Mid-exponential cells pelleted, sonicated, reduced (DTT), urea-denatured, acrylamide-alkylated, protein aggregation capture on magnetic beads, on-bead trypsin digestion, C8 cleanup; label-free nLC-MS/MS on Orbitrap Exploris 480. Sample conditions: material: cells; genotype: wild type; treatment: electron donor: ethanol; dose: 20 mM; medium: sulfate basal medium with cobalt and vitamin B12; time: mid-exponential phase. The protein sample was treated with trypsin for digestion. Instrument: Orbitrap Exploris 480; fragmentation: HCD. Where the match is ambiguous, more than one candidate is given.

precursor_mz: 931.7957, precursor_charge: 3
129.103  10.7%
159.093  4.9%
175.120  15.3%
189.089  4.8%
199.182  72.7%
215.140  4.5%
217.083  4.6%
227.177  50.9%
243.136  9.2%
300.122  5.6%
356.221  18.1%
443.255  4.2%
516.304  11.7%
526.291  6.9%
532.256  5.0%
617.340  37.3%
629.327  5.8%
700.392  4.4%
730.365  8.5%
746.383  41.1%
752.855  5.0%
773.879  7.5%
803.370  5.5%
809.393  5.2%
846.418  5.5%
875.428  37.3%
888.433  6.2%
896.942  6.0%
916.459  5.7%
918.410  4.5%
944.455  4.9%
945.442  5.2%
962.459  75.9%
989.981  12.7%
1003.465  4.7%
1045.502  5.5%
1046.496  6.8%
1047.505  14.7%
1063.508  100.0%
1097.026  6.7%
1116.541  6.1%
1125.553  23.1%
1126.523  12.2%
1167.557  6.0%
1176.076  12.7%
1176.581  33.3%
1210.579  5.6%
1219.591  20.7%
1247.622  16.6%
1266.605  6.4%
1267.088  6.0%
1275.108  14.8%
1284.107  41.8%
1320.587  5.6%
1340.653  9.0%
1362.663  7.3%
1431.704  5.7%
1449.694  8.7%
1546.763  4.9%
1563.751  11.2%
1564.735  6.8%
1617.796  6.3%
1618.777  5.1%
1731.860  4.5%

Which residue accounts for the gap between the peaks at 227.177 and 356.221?
Between the peaks lies a gap of 129.044, matching glutamate (E), for which the residue mass is 129.043.

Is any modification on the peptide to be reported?
Nope.

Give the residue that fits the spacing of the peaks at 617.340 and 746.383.
Gap: 129.043 | Match: glutamate (E) | Residue mass: 129.043

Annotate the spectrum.
175.120 -> y1; 617.340 -> y5; 746.383 -> y6; 875.428 -> y7; 962.459 -> y8; 1063.508 -> y9; 532.256 -> y9^2; 1176.581 -> y10; 1247.622 -> y11; 1362.663 -> y12; 1449.694 -> y13; 1563.751 -> y14; 846.418 -> y15^2; 896.942 -> y16^2; 989.981 -> y17^2; 1047.505 -> y18^2; 1097.026 -> y19^2; 1125.553 -> y20^2; 1176.076 -> y21^2; 1219.591 -> y22^2; 1284.107 -> y23^2; 1340.653 -> y24^2; 227.177 -> b2; 356.221 -> b3; 443.255 -> b4; 700.392 -> b7; 1431.704 -> b13; 1546.763 -> b14; 773.879 -> b14^2; 1617.796 -> b15; 809.393 -> b15^2; 916.459 -> b17^2; 944.455 -> y8-H2O; 945.442 -> y8-NH3; 1045.502 -> y9-H2O; 1046.496 -> y9-NH3; 888.433 -> y16-NH3^2; 1116.541 -> y20-H2O^2; 1167.557 -> y21-NH3^2; 1210.579 -> y22-H2O^2; 1275.108 -> y23-H2O^2; 526.291 -> b5-H2O; 199.182 -> a2; 189.089 -> ST internal; 215.140 -> LT internal; 217.083 -> ES internal; 243.136 -> LE internal; 159.093 -> immonium W

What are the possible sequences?
ILESTGVDWTKNSDALTSEETNNIR
How sure: confident

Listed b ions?
b2, b3, b4, b7, b13, b14, b15 and b17.

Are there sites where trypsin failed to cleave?
1 skipped, after K11.

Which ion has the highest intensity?
m/z: 1063.508 | Ion: y9 | Description: the last 9 residues (TSEETNNIR), charge 1+